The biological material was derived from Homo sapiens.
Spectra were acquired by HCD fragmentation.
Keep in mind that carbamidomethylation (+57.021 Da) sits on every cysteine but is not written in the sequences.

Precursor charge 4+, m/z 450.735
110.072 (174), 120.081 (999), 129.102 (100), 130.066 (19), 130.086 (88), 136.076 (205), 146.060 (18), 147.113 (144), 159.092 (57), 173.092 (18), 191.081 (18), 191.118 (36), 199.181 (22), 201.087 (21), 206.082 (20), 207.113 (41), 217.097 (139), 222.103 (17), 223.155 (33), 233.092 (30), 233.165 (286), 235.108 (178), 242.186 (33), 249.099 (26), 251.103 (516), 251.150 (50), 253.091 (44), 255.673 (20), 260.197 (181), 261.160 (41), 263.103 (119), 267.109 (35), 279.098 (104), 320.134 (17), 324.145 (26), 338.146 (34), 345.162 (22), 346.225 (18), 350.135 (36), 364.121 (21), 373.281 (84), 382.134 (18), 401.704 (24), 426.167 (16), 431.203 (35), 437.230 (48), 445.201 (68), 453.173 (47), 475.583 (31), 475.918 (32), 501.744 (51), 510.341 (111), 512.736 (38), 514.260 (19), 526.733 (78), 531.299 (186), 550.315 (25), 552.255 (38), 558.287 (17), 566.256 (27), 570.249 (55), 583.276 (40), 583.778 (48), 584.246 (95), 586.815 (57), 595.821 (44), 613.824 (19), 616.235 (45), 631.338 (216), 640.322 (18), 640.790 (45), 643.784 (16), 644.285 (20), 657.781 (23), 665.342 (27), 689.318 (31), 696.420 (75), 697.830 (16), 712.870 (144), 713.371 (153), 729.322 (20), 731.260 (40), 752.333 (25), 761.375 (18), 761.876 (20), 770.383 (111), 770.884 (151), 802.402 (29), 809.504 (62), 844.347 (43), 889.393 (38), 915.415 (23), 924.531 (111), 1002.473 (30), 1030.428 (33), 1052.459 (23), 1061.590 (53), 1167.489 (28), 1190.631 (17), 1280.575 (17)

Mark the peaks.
{"H immonium": 110.072, "F immonium": 120.081, "y(1)-H2O": 129.102, "y(1)-NH3": 130.086, "Y immonium": 136.076, "y(1)": 147.113, "W immonium": 159.092, "int(AE-CO)": 173.092, "int(AE)": 201.087, "int(YA-CO)": 207.113, "int(HI-CO)": 223.155, "a(2)": 233.165, "int(YA)": 235.108, "y(2)-H2O": 242.186, "int(EH-H2O)": 249.099, "int(DY-CO)": 251.103, "int(HI)": 251.150, "int(HD)": 253.091, "y(4)++": 255.673, "y(2)": 260.197, "b(2)": 261.160, "int(FD)": 263.103, "int(EH)": 267.109, "int(DY)": 279.098, "int(AEH-H2O)": 320.134, "int(WH)": 324.145, "int(AEH)": 338.146, "int(DYA)": 350.135, "y(3)": 373.281, "int(EHD)": 382.134, "int(FDY)": 426.167, "int(LWH)": 437.230, "int(AEHD)": 453.173, "y(11)+++": 475.583, "y(11)+++ isotope": 475.918, "y(4)": 510.341, "y(8)++": 531.299, "int(LWHI)": 550.315, "int(HDLW)": 552.255, "y(9)-H2O++": 586.815, "y(9)++": 595.821, "y(10)++": 631.338, "y(5)": 696.420, "y(11)++": 712.870, "y(11)++ isotope": 713.371, "y(12)-H2O++": 761.375, "y(12)-NH3++": 761.876, "y(12)++": 770.383, "y(12)++ isotope": 770.884, "y(6)": 809.504, "y(7)": 924.531, "y(8)": 1061.590, "y(9)": 1190.631}

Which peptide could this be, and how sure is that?
LFDYAEHDLWHIIK [99%]

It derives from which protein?
Cyclin-dependent kinase 8 (CDK8, P49336), residues 96 to 109; the same sequence is also encoded elsewhere (other genes: 1).

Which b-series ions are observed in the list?
b2.

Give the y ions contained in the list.
y1, y2, y3, y4, y5, y6, y7, y8, y9, y10, y11 and y12.

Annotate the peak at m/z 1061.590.
At m/z 1061.590 the ion is y(8), which denotes the last 8 residues (HDLWHIIK), charge 1+.